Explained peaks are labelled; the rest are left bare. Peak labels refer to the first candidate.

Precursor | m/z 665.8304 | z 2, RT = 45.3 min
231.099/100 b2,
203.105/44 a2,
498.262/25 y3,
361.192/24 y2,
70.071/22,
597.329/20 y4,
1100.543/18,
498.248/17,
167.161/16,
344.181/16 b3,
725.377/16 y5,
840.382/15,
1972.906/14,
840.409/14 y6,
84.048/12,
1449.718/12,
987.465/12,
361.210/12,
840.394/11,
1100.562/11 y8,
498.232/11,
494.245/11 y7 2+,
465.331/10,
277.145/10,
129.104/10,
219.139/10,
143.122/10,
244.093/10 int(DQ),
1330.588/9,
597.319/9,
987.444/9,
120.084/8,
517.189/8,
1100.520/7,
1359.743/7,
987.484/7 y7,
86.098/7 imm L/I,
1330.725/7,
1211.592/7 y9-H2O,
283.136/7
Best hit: TELFDQVHRW, 0.99
Mods: none
Chemical formula: C61H87N17O17
Calculated mass: 1329.6466 Da
Explained intensity: 52%
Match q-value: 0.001
Organism: Homo sapiens
Precursor neutral mass: 1329.646 Da
Order not shown by the fragments: T1-E2, R9-W10

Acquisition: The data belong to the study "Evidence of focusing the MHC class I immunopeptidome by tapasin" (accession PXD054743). The analysed material came from Homo sapiens. Recorded for this sample: strain: LCL 721.220; material: B-lymphoblast cell line; genotype: HLA-B*44:02 with tapasin; extract: MHC class I immunoaffinity purified peptides, acid eluted; fraction: 2. The peptides went into the measurement without being digested by a protease. Acquisition was done on TripleTOF 5600.